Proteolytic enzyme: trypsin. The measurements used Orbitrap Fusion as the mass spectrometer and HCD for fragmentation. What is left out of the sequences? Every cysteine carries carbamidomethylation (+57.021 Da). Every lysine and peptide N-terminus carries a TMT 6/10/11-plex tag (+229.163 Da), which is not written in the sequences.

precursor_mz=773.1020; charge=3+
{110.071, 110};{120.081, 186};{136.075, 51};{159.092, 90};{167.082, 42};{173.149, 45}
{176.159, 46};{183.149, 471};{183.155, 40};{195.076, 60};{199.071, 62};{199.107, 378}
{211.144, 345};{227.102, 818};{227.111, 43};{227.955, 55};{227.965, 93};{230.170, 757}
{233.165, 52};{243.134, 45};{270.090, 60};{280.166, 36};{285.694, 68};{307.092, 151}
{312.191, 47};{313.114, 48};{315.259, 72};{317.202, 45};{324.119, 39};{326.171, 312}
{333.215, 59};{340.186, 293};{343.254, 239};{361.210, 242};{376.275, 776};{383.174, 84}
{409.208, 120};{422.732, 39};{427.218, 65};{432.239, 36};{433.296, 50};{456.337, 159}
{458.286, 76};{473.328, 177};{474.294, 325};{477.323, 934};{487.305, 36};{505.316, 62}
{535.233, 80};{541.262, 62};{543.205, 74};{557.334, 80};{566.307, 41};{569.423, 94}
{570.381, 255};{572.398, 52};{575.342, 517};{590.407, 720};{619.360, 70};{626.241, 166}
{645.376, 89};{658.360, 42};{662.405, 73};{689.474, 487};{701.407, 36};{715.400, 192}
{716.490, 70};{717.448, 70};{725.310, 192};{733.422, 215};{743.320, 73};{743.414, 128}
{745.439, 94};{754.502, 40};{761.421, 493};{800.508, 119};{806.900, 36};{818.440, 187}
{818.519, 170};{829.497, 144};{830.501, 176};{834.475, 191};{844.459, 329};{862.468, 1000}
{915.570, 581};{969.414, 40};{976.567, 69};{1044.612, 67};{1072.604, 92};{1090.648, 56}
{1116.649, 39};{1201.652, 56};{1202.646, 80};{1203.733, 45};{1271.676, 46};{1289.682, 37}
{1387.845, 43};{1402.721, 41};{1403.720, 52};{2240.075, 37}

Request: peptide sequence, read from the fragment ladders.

The precursor sits at m/z 773.1020 with charge 3+, so the neutral mass is 2316.284 Da.

Stepping through the y ions from the C-terminus, beginning from water plus a proton (19.018):
y1 376.275: +357.257 = K(+229.16)
y2 477.323: +101.048 = T
y3 590.407: +113.084 = L/I
y4 689.474: +99.067 = V
y5 818.519: +129.045 = E
y6 915.570: +97.051 = P
y8 1116.649: +201.079 = perhaps N + S (order unknown)
What is left from the last y ion to MH+: 1200.64 = a gap of unknown composition

b ions read from the N-terminal end; the starting point is a proton (1.007):
b1 361.210: +360.203 = M with the terminal +229.16
b2 474.294: +113.084 = L/I
b3 575.342: +101.048 = T
b4 761.421: +186.079 = W
b5 862.468: +101.047 = T
b7 1072.604: +210.136 = perhaps L/I + P (order unknown)
b8 1201.652: +129.048 = E
b10 1402.721: +201.069 = perhaps N + S (order unknown)

Result: MLTWT[gap 210.136]E[gap 201.069]PEVLTK, incomplete where a mass is shown. L is written for L/I.

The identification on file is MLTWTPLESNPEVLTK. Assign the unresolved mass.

210.136 = PL (calculated 210.137)
201.069 = SN (calculated 201.075)
Whole peptide: calculated 2316.281 Da, measured 2316.284.

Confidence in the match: near certain, 99%
Labelled peaks: 376.275 is y1 | 477.323 is y2 | 590.407 is y3 | 689.474 is y4 | 818.519 is y5 | 915.570 is y6 | 458.286 is y6++ | 1116.649 is y8 | 361.210 is b1 | 474.294 is b2 | 575.342 is b3 | 761.421 is b4 | 862.468 is b5 | 1072.604 is b7 | 1201.652 is b8 | 1402.721 is b10 | 572.398 is y3-H2O | 800.508 is y5-H2O | 557.334 is b3-H2O | 743.414 is b4-H2O | 844.459 is b5-H2O | 333.215 is a1 | 733.422 is a4 | 834.475 is a5 | 1044.612 is a7 | 183.149 is internal PL-CO | 199.107 is internal TP | 211.144 is internal PL | 227.102 is internal PE | 243.134 is internal LE | 312.191 is internal TPL | 326.171 is internal PEV | 340.186 is internal PLE | 427.218 is internal PLES | 541.262 is internal PLESN | 159.092 is immonium W | 230.170 is cleaved tag | 1202.646 is b8 isotope | 1403.720 is b10 isotope